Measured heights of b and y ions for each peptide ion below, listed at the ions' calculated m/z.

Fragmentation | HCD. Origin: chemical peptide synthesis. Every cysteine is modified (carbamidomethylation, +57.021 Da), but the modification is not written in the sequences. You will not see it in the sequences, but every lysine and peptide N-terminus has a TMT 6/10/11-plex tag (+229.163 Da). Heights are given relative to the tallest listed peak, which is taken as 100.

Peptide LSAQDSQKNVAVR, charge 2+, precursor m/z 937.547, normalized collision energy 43
(175.119 100%) <y1>
(274.187 12%) <y2>
(343.254 90%) <b1>
(345.224 22%) <y3>
(430.286 71%) <b2>
(444.293 17%) <y4>
(501.323 25%) <b3>
(558.336 18%) <y5>
(565.846 42%) <y8^2>
(629.382 25%) <b4>
(715.904 26%) <b9^2>
(744.409 73%) <b5>
(765.438 23%) <b10^2>
(800.957 20%) <b11^2>
(831.441 14%) <b6>
(915.594 13%) <y6>
(959.500 13%) <b7>
(1130.684 91%) <y8>
(1245.711 12%) <y9>
(1373.770 8%) <y10>
(1444.807 10%) <y11>
(1531.839 10%) <y12>

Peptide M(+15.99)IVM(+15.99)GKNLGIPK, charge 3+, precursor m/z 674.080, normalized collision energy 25
(237.168 1%) <y2^2>
(376.276 3%) <y1>
(377.206 14%) <b1>
(473.328 100%) <y2>
(490.290 9%) <b2>
(575.840 13%) <b6^2>
(589.358 6%) <b3>
(614.413 3%) <y7^2>
(632.862 13%) <b7^2>
(642.924 11%) <y8^2>
(643.434 45%) <y4>
(689.404 33%) <b8^2>
(716.442 11%) <y9^2>
(717.914 14%) <b9^2>
(736.393 4%) <b4>
(756.518 8%) <y5>
(765.976 13%) <y10^2>
(774.456 83%) <b10^2>
(822.518 19%) <y11^2>
(870.561 8%) <y6>

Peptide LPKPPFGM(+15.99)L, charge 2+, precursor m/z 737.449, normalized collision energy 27
(279.137 1%) <y2>
(343.254 100%) <b1>
(440.307 1%) <b2>
(447.812 1%) <b4^2>
(566.325 10%) <y8^2>
(569.873 19%) <b6^2>
(580.280 1%) <y5>
(598.384 8%) <b7^2>
(671.901 14%) <b8^2>
(677.333 25%) <y6>
(797.565 13%) <b3>
(1131.643 28%) <y8>

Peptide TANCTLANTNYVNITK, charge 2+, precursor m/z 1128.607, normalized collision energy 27
(331.218 32%) <b1>
(376.276 75%) <y1>
(402.255 29%) <b2>
(477.323 100%) <y2>
(516.298 29%) <b3>
(590.407 21%) <y3>
(676.329 18%) <b4>
(704.450 68%) <y4>
(777.376 36%) <b5>
(803.519 32%) <y5>
(890.460 46%) <b6>
(961.497 39%) <b7>
(963.501 11%) <y15^2>
(966.582 11%) <y6>
(1080.625 18%) <y7>
(1176.588 7%) <b9>
(1181.673 14%) <y8>
(1290.631 7%) <b10>
(1295.716 18%) <y9>
(1366.753 14%) <y10>
(1453.694 7%) <b11>
(1552.763 7%) <b12>

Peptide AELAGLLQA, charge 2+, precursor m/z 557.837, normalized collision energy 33
(218.114 16%) <y2>
(301.207 2%) <b1>
(331.198 3%) <y3>
(430.250 4%) <b2>
(543.334 7%) <b3>
(614.371 10%) <b4>
(671.393 68%) <b5>
(784.477 100%) <b6>
(897.561 31%) <b7>

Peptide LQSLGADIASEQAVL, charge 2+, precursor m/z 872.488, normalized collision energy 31
(132.102 2%) <y1>
(231.170 5%) <y2>
(302.207 2%) <y3>
(343.254 5%) <b1>
(430.266 2%) <y4>
(471.313 16%) <b2>
(558.345 9%) <b3>
(671.429 23%) <b4>
(728.450 8%) <b5>
(799.488 20%) <b6>
(914.514 100%) <b7>
(1027.599 53%) <b8>
(1098.636 62%) <b9>
(1185.668 17%) <b10>
(1314.710 21%) <b11>
(1442.769 3%) <b12>
(1513.806 3%) <b13>

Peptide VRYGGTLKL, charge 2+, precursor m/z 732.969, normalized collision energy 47
(132.102 4%) <y1>
(329.239 100%) <b1>
(485.340 47%) <b2>
(489.360 44%) <y2>
(602.444 16%) <y3>
(648.403 6%) <b3>
(667.421 4%) <b8^2>
(703.492 8%) <y4>
(760.513 7%) <y5>
(762.446 9%) <b5>
(817.534 16%) <y6>
(863.494 11%) <b6>
(976.578 27%) <b7>
(980.598 10%) <y7>

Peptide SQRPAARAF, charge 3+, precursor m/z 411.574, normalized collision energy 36
(166.086 22%) <y1>
(237.123 5%) <y2>
(301.185 27%) <b3^2>
(316.679 8%) <y6^2>
(317.202 25%) <b1>
(385.230 13%) <b5^2>
(393.224 5%) <y3>
(420.748 15%) <b6^2>
(445.261 34%) <b2>
(458.759 4%) <y8^2>
(464.262 26%) <y4>
(535.299 33%) <y5>
(632.352 100%) <y6>

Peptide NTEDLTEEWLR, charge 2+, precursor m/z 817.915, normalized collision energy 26
(175.119 46%) <y1>
(288.203 4%) <y2>
(344.213 28%) <b1>
(445.261 12%) <b2>
(474.282 40%) <y3>
(574.303 21%) <b3>
(603.325 41%) <y4>
(689.330 100%) <b4>
(732.367 5%) <y5>
(802.414 19%) <b5>
(833.415 12%) <y6>
(903.462 13%) <b6>
(946.499 89%) <y7>
(1032.505 39%) <b7>
(1061.526 22%) <y8>
(1161.547 71%) <b8>
(1190.569 11%) <y9>
(1291.616 24%) <y10>
(1347.627 19%) <b9>
(1460.711 25%) <b10>

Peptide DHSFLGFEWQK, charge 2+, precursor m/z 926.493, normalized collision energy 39
(345.197 100%) <b1>
(376.276 67%) <y1>
(443.735 6%) <b6^2>
(482.256 48%) <b2>
(504.334 41%) <y2>
(569.288 49%) <b3>
(690.414 45%) <y3>
(716.357 51%) <b4>
(819.456 26%) <y4>
(829.441 30%) <b5>
(886.462 25%) <b6>
(966.525 8%) <y5>
(1023.546 47%) <y6>
(1033.530 21%) <b7>
(1136.630 24%) <y7>
(1162.573 24%) <b8>
(1283.699 14%) <y8>
(1348.652 9%) <b9>
(1370.731 16%) <y9>
(1507.790 13%) <y10>